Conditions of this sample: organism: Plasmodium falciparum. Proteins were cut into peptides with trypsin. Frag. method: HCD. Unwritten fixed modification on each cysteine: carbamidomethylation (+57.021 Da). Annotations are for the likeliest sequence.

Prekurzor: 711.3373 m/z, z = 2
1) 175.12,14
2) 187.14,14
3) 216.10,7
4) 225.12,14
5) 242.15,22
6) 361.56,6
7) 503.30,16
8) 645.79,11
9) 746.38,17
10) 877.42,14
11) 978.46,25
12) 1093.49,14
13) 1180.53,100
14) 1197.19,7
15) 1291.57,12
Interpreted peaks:
  1180.53 y10
  978.46 y8
  242.15 b2
  746.38 y6
  503.30 y4
  175.12 y1
  1093.49 y9
  877.42 y7
  225.12 b2-NH3
  1291.57 y11-NH3
  645.79 y11-H2O++
  216.10 int QS
Proposed peptide: IQSDTMNESIQR
Match confidence: 0.99
Modifications: none | Theoretical neutral mass: 1420.6616 Da | Neutral mass: 1420.660 Da